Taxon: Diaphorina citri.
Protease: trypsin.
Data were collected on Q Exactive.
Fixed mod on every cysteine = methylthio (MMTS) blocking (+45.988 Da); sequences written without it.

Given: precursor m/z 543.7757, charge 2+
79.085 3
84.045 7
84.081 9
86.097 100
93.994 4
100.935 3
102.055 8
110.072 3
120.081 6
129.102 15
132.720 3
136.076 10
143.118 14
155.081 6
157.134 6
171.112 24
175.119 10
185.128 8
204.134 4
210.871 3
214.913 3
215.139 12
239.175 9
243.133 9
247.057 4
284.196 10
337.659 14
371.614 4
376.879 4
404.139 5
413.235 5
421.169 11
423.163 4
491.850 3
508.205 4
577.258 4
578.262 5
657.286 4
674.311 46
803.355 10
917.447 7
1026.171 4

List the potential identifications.
VAIEPGVPCR (very high)

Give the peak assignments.
84.045 -> imm(E-H2O), 86.097 -> imm(L/I), 102.055 -> imm(E), 143.118 -> a2, 155.081 -> int. PG, 157.134 -> int. AI-CO, 171.112 -> b2, 175.119 -> y1, 185.128 -> int. AI, 215.139 -> int. IE-CO, 243.133 -> int. IE, 247.057 -> int. PC, 284.196 -> b3, 337.659 -> y6^2+, 404.139 -> y3-NH3, 413.235 -> b4, 421.169 -> y3, 577.258 -> y5, 657.286 -> y6-NH3, 674.311 -> y6, 803.355 -> y7

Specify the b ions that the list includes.
b2, b3 and b4.

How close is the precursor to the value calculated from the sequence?
m/z (calc) = 543.7754; error = +0.6 ppm.

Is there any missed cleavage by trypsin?
Zero.

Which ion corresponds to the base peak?
The peak at m/z 86.097 is the ion imm(L/I), which here means the immonium ion of leucine or isoleucine.